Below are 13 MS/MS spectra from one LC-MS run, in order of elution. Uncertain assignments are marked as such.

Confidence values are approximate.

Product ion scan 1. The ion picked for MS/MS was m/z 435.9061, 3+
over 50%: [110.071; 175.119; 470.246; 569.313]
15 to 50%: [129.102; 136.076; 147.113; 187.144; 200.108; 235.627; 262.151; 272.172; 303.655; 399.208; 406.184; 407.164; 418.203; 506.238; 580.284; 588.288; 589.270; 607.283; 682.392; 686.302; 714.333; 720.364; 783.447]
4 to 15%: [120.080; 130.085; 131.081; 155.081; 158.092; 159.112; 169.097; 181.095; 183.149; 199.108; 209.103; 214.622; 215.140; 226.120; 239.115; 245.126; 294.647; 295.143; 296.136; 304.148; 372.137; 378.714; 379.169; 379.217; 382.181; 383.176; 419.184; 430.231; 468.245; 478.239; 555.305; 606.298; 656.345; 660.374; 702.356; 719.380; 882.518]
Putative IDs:
  QGTHVTIVAHSR (99%)
Chemical formula: C55H92N20O17 | Mass error: +1.2 ppm | Share of listed intensity explained: 60% | From protein: Pyruvate dehydrogenase E1 component subunit beta, mitochondrial (PDHB, P11966)
Ion assignments: 110.07 (H immonium), 158.09 (a2), 175.12 (y1), 187.14 (int. TI-28), 200.11 (y3^2), 209.10 (int. AH), 215.14 (int. TI), 235.63 (y4^2), 239.12 (int. TH), 245.13 (y2-17), 262.15 (y2), 296.14 (int. GTH), 303.66 (b6-18^2), 304.15 (b6-17^2), 382.18 (y3-17), 399.21 (y3), 406.18 (b4-18), 407.16 (b4-17), 430.23 (prec-17^3), 470.25 (y4), 506.24 (b5-17), 569.31 (y5), 606.30 (b6-18), 607.28 (b6-17), 682.39 (y6), 719.38 (b7-18), 720.36 (b7-17), 783.45 (y7), 882.52 (y8)

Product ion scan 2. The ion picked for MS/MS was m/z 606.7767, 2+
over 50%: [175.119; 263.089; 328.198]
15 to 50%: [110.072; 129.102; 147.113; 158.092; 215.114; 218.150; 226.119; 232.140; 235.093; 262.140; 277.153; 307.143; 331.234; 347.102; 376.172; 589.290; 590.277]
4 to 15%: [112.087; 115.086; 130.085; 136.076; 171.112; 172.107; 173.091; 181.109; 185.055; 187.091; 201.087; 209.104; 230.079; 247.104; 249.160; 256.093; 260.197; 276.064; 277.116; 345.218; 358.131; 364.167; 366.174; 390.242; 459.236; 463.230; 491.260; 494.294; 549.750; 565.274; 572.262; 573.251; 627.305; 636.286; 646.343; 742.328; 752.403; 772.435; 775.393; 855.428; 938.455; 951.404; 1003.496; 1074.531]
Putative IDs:
  NN[Deamidated]QIDHIDDK (75%)
  N[Deamidated]NQIDHIDDK (10%)
Positional isomers that this scan does not fully resolve.
From protein: Lumican (LUM, Q05443)
Ion assignments (first sequence): 110.07 (H immonium), 129.10 (y1-18), 130.09 (y1-17), 147.11 (y1), 230.08 (b2), 262.14 (y2), 358.13 (b3), 549.75 (y9^2), 627.31 (y5), 742.33 (y6), 855.43 (y7), 951.40 (b8)

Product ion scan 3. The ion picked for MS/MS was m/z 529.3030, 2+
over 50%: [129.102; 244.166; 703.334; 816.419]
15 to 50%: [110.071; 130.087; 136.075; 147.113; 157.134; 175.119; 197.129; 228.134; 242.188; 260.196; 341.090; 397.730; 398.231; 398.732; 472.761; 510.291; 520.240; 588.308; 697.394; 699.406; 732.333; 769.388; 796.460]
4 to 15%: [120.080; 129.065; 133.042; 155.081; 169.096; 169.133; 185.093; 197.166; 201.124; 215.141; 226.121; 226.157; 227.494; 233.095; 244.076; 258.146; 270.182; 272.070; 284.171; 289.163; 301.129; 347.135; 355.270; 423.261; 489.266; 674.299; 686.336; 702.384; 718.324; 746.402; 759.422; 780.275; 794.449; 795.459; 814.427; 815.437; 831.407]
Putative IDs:
  IKIN[Deamidated]GLENR (99%)
Chemical formula: C45H80N14O15 | Mass error: -1.2 ppm | Share of listed intensity explained: 26% | From protein: Filamin B (FLNB, E1BKX7)
Ion assignments: 175.12 (y1), 242.19 (b2), 289.16 (y2), 355.27 (b3), 472.76 (y8^2), 510.29 (b5-17), 588.31 (y5), 703.33 (y6), 816.42 (y7)

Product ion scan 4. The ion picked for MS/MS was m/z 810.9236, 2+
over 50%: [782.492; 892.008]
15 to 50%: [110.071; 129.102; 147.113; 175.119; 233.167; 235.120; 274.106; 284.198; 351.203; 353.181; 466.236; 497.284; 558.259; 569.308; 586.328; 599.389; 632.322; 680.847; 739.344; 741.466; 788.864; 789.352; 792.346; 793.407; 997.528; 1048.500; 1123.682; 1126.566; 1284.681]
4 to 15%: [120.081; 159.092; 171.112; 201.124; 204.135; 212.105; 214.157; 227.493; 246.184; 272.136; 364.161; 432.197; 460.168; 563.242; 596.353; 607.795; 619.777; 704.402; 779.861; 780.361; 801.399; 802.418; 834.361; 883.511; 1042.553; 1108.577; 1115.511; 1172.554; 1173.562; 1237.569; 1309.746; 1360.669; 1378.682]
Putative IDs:
  FIPHEN[Deamidated]GIHTIDVK (98%)
Chemical formula: C74H113N19O22 | Mass error: +1.2 ppm | Share of listed intensity explained: 23% | From protein: Filamin B (FLNB, E1BKX7)
Ion assignments: 110.07 (H immonium), 120.08 (F immonium), 129.10 (y1-18), 147.11 (y1), 233.17 (a2), 246.18 (y2), 364.16 (int. PHE), 632.32 (y11^2), 680.85 (y12^2), 739.34 (b6), 802.42 (prec-17^2), 997.53 (y9), 1108.58 (y10-18), 1126.57 (y10), 1360.67 (y12)

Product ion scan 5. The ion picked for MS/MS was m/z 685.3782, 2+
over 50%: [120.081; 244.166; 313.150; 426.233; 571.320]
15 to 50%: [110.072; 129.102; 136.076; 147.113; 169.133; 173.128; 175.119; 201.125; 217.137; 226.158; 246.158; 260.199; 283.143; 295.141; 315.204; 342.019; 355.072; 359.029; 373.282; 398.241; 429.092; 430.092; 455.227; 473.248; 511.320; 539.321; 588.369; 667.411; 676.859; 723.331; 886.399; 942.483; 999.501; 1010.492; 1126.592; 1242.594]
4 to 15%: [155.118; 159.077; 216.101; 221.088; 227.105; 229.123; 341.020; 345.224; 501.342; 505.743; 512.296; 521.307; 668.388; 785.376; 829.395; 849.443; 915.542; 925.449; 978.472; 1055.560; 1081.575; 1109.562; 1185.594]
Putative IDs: not identified

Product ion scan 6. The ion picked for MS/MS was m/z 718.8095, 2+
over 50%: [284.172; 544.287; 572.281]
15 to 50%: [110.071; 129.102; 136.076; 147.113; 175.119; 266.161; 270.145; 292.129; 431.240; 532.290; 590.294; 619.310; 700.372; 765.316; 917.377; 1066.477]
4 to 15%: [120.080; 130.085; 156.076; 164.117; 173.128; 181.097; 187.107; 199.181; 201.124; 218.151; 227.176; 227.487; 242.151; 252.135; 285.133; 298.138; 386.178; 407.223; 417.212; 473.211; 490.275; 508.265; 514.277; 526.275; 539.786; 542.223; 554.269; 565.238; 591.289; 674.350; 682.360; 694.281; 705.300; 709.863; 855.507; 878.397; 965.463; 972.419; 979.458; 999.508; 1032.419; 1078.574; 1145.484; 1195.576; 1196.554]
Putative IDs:
  YQIDPDAC[Carbamidomethyl]FSAK plus a sodium ion in place of a proton (+21.982 Da), site not determined (40%)
  another sequence or form (60%)
Ion assignments: 120.08 (F immonium), 129.10 (y1-18), 130.09 (y1-17), 136.08 (Y immonium), 147.11 (y1), 201.12 (y2-17), 218.15 (y2), 292.13 (b2), 917.38 (y8), 1032.42 (y9), 1145.48 (y10)

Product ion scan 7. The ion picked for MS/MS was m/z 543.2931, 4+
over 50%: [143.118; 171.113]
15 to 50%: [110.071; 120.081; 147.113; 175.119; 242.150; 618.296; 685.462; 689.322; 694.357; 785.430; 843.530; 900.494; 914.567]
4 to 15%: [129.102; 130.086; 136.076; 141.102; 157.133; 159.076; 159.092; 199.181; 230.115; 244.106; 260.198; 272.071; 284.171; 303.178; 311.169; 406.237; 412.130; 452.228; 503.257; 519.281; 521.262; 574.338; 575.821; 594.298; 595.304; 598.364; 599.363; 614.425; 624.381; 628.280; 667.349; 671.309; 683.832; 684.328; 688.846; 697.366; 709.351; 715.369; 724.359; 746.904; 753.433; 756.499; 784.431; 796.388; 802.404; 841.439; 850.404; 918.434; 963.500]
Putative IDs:
  AVAAINHVQDIHFEAVIGHK picked at isotope +1 (75%)
  AVAAIN[Deamidated]HVQDIHFEAVIGHK (15%)
Deamidation and a 13C precursor both add about 1 Da.
From protein: 17beta-estradiol 17-dehydrogenase (HSD17B13, Q29RS1)
Ion assignments (first sequence): 110.07 (H immonium), 120.08 (F immonium), 129.10 (y1-18), 130.09 (y1-17), 143.12 (a2), 147.11 (y1), 171.11 (b2), 242.15 (b3), 284.17 (y2), 519.28 (y9^2), 575.82 (y10^2), 624.38 (y6), 688.85 (y12-17^2), 697.37 (y12^2), 746.90 (y13^2), 753.43 (y7), 900.49 (y8)

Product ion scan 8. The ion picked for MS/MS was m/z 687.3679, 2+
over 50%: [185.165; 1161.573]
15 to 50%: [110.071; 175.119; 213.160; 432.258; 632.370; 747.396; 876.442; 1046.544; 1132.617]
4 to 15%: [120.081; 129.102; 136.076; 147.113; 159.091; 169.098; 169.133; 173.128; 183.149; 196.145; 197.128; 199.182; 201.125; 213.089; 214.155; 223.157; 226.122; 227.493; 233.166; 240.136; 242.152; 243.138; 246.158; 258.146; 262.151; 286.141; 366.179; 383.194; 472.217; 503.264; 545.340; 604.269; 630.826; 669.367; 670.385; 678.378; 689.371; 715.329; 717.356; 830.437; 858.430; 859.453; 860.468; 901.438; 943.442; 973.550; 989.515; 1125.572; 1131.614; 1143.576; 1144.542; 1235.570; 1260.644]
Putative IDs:
  LVN[Deamidated]GLEDSIGLSR (99%)
Chemical formula: C58H100N16O22 | Mass error: +1.0 ppm | Share of listed intensity explained: 57% | From protein: Leucine-rich PPR motif-containing protein, mitochondrial (LRPPRC, A0AAA9SR44)
Ion assignments: 173.13 (int. SI-28), 175.12 (y1), 185.17 (a2), 201.13 (int. SI), 213.16 (b2), 258.15 (int. SIG), 262.15 (y2), 286.14 (int. N[Deamidated]GL), 432.26 (y4), 545.34 (y5), 630.83 (y12^2), 632.37 (y6), 747.40 (y7), 858.43 (y8-18), 876.44 (y8), 989.52 (y9), 1046.54 (y10), 1143.58 (y11-18), 1144.54 (y11-17), 1161.57 (y11), 1260.64 (y12)

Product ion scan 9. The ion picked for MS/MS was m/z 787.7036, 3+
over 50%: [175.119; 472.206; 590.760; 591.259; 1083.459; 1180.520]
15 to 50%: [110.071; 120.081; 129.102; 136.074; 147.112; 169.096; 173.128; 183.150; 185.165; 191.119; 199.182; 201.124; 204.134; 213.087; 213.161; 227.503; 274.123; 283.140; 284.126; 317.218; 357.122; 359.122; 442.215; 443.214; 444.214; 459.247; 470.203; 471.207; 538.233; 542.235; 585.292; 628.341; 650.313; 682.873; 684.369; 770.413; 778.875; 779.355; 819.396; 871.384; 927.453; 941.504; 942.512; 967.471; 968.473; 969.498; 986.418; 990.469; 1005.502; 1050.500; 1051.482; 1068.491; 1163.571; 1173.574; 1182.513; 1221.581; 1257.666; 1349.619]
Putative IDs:
  LDGN[Deamidated]HITQTSLPPDMYEC[Carbamidomethyl]LR (80%)
  another sequence or form (20%)
Ion assignments: 110.07 (H immonium), 136.07 (Y immonium), 175.12 (y1), 201.12 (a2), 538.23 (b5), 542.24 (y8^2), 590.76 (y9^2), 591.26 (y9^2 M+1), 871.38 (y6), 986.42 (y7), 1050.50 (b10-18), 1051.48 (b10-17), 1068.49 (b10), 1083.46 (y8), 1163.57 (b11-18), 1180.52 (y9)

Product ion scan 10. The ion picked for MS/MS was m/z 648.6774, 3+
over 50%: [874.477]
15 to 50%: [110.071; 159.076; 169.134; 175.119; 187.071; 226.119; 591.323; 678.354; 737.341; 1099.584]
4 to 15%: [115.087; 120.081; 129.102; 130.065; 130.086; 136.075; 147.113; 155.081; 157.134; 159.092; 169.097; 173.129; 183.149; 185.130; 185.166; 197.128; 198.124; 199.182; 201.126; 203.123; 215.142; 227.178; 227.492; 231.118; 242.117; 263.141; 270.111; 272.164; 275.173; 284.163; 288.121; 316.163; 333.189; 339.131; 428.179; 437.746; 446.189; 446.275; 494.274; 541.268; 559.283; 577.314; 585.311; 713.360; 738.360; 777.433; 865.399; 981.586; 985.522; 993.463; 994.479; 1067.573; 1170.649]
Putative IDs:
  DATSALLTAPQPVSPGVYR picked at isotope +1 (99%)
Chemical formula: C86H139N23O28 | Share of listed intensity explained: 65% | From protein: Desmoglein 3 (DSG3, E1BM91)
Ion assignments: 136.08 (Y immonium), 155.08 (int. PG), 157.13 (int. AL-28), 159.08 (a2), 169.10 (int. AP), 169.13 (int. PV-28), 175.12 (y1), 185.13 (int. AL), 187.07 (b2), 197.13 (int. PV), 198.12 (int. PQ-28), 199.18 (int. LL-28), 215.14 (int. LT), 226.12 (int. PQ), 227.18 (int. LL), 242.12 (int. SPG), 263.14 (int. VY), 270.11 (b3-18), 272.16 (int. SAL), 284.16 (int. PVS), 288.12 (b3), 428.18 (b5-18), 437.75 (y8^2), 446.19 (b5), 494.27 (y4), 541.27 (b6-18), 559.28 (b6), 577.31 (y11-17^2), 591.32 (y5), 678.35 (y6), 777.43 (y7), 874.48 (y8), 985.52 (y9-17), 1099.58 (y10), 1170.65 (y11)

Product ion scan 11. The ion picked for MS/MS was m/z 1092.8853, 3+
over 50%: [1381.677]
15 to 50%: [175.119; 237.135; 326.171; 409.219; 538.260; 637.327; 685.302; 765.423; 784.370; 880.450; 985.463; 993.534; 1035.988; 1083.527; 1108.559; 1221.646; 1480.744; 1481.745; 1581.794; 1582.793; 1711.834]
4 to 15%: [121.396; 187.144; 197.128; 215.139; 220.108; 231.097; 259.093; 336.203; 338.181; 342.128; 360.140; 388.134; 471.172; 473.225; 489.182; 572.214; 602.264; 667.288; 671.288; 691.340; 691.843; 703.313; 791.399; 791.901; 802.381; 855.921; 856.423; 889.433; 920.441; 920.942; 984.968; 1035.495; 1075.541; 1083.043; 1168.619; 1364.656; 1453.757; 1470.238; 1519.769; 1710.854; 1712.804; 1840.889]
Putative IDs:
  SSEHQKVLQPDNLSEFESVVTERPQFSR picked at isotope +3 (55%)
  another sequence or form (45%)
Ion assignments: 175.12 (y1), 409.22 (y3), 791.40 (y13^2), 791.90 (y13^2 M+1), 855.92 (y14^2), 856.42 (y14^2 M+1), 920.44 (b16^2), 920.94 (b16^2 M+1), 984.97 (b17^2), 985.46 (b17^2 M+1), 1581.79 (y13), 1582.79 (y13 M+1), 1710.85 (y14)

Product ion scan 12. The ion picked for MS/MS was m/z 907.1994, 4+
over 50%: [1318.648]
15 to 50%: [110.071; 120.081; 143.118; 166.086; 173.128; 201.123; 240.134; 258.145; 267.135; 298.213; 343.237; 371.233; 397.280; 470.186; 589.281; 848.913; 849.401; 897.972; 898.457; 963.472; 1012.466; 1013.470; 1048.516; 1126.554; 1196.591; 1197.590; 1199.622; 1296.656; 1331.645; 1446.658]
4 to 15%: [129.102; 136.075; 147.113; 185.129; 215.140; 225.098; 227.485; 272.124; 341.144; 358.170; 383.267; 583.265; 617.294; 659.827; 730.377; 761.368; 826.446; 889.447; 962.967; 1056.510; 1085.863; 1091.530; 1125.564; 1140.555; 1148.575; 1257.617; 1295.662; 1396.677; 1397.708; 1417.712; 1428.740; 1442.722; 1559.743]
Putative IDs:
  LSGILEC[Carbamidomethyl]GRPQEVLVDYHIDPADAKPDQEITF (90%)
Chemical formula: C160H249N41O53S | Mass error: -2.3 ppm | Share of listed intensity explained: 38% | From protein: Alpha-2-macroglobulin like 1 (A2ML1, F1MB32)
Ion assignments: 110.07 (H immonium), 120.08 (F immonium), 136.08 (Y immonium), 166.09 (y1), 173.13 (a2), 201.12 (b2), 240.13 (b3-18), 258.15 (b3), 267.14 (y2), 341.14 (int. PDQ), 371.23 (b4), 470.19 (int. PDQE), 826.45 (b15^2), 848.91 (y15^2), 849.40 (y7), 1048.52 (y9), 1085.86 (y28^3), 1196.59 (b21^2), 1331.65 (y12), 1428.74 (b26-18^2), 1446.66 (y13), 1559.74 (y14)

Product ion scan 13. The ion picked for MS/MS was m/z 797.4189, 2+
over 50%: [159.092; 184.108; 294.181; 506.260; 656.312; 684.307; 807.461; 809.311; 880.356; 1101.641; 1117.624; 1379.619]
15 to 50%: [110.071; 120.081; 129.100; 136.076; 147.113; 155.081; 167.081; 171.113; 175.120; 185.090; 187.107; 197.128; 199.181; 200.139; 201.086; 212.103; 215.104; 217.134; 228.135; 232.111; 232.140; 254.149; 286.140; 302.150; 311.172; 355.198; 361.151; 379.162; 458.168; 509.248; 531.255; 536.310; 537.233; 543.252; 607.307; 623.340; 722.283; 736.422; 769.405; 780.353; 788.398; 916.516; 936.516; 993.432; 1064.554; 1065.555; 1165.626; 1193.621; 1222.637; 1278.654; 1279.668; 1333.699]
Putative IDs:
  FPGVNYPVLTPN[Deamidated]FK (90%)
Chemical formula: C78H112N16O20 | Mass error: -0.4 ppm | Share of listed intensity explained: 15% | From protein: Hydroxymethylglutaryl-CoA lyase, mitochondrial (HMGCL, Q29448)
Ion assignments: 120.08 (F immonium), 136.08 (Y immonium), 147.11 (y1), 217.13 (a2), 294.18 (y2), 302.15 (b3), 506.26 (y4), 607.31 (y5), 916.52 (y8), 1193.62 (y10)

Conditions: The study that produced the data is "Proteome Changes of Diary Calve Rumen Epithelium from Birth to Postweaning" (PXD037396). The analysed material came from Bos taurus. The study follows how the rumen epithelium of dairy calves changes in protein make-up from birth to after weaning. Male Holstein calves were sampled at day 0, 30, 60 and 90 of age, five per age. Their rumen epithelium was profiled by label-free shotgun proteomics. Sample conditions: strain: Holstein; material: rumen epithelium. Digested with trypsin. Acquisition: HCD on Q Exactive HF.